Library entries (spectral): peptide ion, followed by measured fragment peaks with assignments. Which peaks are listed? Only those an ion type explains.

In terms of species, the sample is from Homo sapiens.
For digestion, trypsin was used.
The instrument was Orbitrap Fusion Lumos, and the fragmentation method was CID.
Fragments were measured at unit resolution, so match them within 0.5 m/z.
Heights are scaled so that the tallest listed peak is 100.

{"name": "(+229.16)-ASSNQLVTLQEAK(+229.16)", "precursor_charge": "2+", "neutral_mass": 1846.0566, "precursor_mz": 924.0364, "peakList": {"301.2": [9, "b1"],"376.3": [27, "y1"],"388.2": [10, "b2"],"447.3": [62, "a3 or y2"],"558.4": [7, "y3-H2O"],"571.3": [6, "b4-H2O"],"576.4": [35, "y3"],"589.4": [18, "b4"],"686.4": [6, "y4-H2O"],"689.5": [15, "a5"],"704.5": [51, "y4"],"717.4": [59, "b5"],"718.3": [6, "b5 iso1"],"802.5": [17, "a6"],"817.6": [33, "y5"],"830.5": [100, "b6"],"900.7": [18, "y6-H2O"],"915.0": [29, "parent-H2O 2+"],"918.6": [12, "y6"],"929.6": [33, "b7"],"1012.7": [10, "b8-H2O"],"1017.7": [63, "y7"],"1030.6": [32, "b8"],"1125.7": [27, "b9-H2O"],"1130.8": [31, "y8"],"1143.7": [20, "b9"],"1258.8": [16, "y9"],"1271.7": [28, "b10"],"1372.8": [15, "y10"],"1400.8": [44, "b11"],"1459.9": [16, "y11"],"1471.9": [31, "b12"],"1546.9": [35, "y12"]}}
Estimated confidence: 99%